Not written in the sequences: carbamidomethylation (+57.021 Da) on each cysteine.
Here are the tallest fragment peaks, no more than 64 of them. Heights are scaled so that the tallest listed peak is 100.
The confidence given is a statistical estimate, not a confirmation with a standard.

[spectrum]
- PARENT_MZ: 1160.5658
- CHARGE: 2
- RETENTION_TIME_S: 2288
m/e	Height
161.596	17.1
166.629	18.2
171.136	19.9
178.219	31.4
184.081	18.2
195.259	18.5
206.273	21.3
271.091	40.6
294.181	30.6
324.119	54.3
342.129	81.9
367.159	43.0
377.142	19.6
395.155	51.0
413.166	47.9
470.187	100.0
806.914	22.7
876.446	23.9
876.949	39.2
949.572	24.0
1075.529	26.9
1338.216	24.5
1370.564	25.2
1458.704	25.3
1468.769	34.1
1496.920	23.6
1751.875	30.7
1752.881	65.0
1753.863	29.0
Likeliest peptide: (+26)-EDAAGVPDAPSHFQHTAGLVFK (0.40); else anything else (0.60)
Precursor neutral mass: 2319.117 Da
Fragment assignments:
b5: 470.19
b3: 342.13
b3-H2O: 324.12
b4-H2O: 395.16
b4: 413.17
b2: 271.09
y16++ M+1: 876.95
y13: 1468.77
y16: 1751.88
y2: 294.18
y16++: 876.45

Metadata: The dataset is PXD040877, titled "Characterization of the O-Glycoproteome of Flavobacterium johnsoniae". Source species: Flavobacterium johnsoniae UW101. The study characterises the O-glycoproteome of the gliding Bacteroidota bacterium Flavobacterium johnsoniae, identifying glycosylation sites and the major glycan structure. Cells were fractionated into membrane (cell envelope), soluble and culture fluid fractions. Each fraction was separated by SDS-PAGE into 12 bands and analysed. Recorded for this sample: strain: UW101; extract: SDS-PAGE gel bands, trypsin digest. Proteolysis was carried out with trypsin. Spectra from Orbitrap Fusion Lumos.